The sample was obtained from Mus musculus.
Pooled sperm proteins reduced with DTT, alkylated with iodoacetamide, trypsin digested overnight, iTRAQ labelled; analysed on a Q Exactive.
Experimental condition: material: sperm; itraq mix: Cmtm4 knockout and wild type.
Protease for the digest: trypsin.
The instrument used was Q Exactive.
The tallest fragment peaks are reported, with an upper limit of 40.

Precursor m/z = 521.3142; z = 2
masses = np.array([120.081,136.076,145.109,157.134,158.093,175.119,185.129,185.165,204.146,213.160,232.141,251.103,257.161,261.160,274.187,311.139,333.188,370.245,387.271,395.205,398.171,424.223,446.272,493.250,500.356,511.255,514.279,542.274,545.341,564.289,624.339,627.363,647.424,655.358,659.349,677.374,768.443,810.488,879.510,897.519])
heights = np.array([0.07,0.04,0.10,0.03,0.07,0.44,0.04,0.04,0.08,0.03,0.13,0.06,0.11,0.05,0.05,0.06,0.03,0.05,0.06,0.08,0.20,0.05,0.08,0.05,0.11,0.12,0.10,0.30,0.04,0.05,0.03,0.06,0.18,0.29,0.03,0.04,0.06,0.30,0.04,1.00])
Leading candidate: (itraq4)-SYFLIVR
Confidence: 99%
PTMs: an iTRAQ 4-plex tag on the N-terminus | Chemical formula: C48[13C]3H80N11[15N]O11 | Monoisotopic mass: 1040.6141 Da | Error: -0.2 ppm | Bond coverage: 6 of 6 | Species: Mus musculus
Identified fragments: 175.119 is y1 | 274.187 is y2 | 387.271 is y3 | 500.356 is y4 | 647.424 is y5 | 810.488 is y6 | 232.141 is b1 | 395.205 is b2 | 542.274 is b3 | 655.358 is b4 | 768.443 is b5 | 158.093 is y1-NH3 | 257.161 is y2-NH3 | 370.245 is y3-NH3 | 204.146 is a1 | 514.279 is a3 | 627.363 is a4 | 185.165 is internal IV-CO | 213.160 is internal IV | 261.160 is internal FL | 311.139 is internal YF | 424.223 is internal YFL | 120.081 is immonium F | 136.076 is immonium Y | 145.109 is whole tag